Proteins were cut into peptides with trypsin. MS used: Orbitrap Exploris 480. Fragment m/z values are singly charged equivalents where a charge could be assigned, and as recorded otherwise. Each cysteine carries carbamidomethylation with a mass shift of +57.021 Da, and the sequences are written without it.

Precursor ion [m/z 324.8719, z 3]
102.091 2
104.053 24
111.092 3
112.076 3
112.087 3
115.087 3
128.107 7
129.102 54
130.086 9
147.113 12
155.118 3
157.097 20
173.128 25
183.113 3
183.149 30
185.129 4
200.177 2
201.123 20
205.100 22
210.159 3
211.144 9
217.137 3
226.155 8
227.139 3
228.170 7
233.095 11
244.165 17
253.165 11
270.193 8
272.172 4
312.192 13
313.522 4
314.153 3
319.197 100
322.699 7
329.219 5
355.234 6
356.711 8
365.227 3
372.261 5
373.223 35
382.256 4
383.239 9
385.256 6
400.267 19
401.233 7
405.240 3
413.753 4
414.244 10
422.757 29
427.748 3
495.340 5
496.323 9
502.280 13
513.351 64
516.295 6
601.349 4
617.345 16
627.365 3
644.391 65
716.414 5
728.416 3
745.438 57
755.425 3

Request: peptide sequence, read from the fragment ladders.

The 3+ precursor at m/z 324.8719 corresponds to a neutral mass of 971.594 Da.

y ladder as read from the C-terminus, with water plus a proton (19.018) as the base:
y1 147.113: +128.095 = K
y2 244.165: +97.052 = P
y3 400.267: +156.102 = R
y4 513.351: +113.084 = L/I
y5 644.391: +131.040 = M
y6 745.438: +101.047 = T
Last y ion to whole peptide (MH+): 227.16 = a gap consistent with K + V

b series, N-terminal residue first, counted from a proton (1.007):
b2 228.170: +227.163 = a gap consistent with K + V
b3 329.219: +101.049 = T

That gives [227.163 Da]TMLRPK; these steps do not settle the rest. L = Leu or Ile.

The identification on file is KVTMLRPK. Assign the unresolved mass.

KV accounts for the 227.163 gap (calc. 227.163).
Calculated mass 971.595 Da; observed 971.594 Da.

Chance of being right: 0.99
Fragment ions:
  147.113 y1
  244.165 y2
  400.267 y3
  513.351 y4
  644.391 y5
  322.699 y5^2
  745.438 y6
  373.223 y6^2
  422.757 y7^2
  228.170 b2
  329.219 b3
  365.227 b6^2
  413.753 b7^2
  129.102 y1-H2O
  130.086 y1-NH3
  226.155 y2-H2O
  227.139 y2-NH3
  382.256 y3-H2O
  383.239 y3-NH3
  495.340 y4-H2O
  496.323 y4-NH3
  627.365 y5-NH3
  728.416 y6-NH3
  414.244 y7-NH3^2
  210.159 b2-H2O
  211.144 b2-NH3
  312.192 b3-NH3
  356.711 b6-NH3^2
  405.240 b7-NH3^2
  200.177 a2
  319.197 precursor-NH3^3
  173.128 int. VT-CO
  183.113 int. VT-H2O
  201.123 int. VT
  205.100 int. TM-CO
  233.095 int. TM
  270.193 int. LR
  401.233 int. MLR
  502.280 int. TMLR
  104.053 M immonium
  112.087 R-NH3 immonium